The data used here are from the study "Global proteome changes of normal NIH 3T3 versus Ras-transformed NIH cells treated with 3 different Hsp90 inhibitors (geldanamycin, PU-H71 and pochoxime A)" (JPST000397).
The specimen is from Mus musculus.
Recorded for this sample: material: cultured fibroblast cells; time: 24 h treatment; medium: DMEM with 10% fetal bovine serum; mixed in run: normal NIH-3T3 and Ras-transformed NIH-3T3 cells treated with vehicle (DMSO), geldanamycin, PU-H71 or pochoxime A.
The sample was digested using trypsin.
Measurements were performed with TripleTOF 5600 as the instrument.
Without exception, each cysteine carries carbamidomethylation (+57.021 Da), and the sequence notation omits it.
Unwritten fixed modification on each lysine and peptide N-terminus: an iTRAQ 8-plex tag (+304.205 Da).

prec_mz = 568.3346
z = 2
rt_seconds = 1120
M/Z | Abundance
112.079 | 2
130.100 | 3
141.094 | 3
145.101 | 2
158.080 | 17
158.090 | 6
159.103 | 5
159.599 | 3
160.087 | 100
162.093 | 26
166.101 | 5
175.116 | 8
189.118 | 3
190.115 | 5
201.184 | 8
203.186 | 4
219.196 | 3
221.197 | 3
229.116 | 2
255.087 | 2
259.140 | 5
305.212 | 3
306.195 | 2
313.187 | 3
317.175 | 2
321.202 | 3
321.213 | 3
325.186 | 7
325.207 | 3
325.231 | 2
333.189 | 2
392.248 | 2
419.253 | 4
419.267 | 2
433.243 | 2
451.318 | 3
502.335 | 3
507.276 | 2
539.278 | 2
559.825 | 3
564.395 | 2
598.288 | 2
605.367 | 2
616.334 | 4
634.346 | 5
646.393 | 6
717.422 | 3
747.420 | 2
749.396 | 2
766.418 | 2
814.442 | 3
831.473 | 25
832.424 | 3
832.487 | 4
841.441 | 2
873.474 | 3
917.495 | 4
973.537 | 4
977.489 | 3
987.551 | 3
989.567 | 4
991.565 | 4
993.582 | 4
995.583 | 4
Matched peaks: 175.12 is y1, 158.09 is y1-NH3, 646.39 is y6, 634.35 is b4, 259.14 is y2-NH3, 419.25 is b1, 616.33 is b4-H2O, 717.42 is y7, 502.34 is y4, 305.21 is cleaved tag, 559.83 is precursor-NH3++, 747.42 is b5
Proposed peptide: NAGSLLTR
Estimated confidence: 0.90
Mods: only the fixed ones
Calculated mass: 1134.6664 Da
Share of listed intensity explained: 14%
Bonds covered: 5 of 7
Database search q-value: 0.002
Protein: V-type proton ATPase subunit C 1 (Atp6v1c1, Q9Z1G3)
Position in protein: 157-164
Species: Mus musculus
Observed mass: 1134.655 Da
Residues whose order the peaks leave open: G3-S4, L6-T7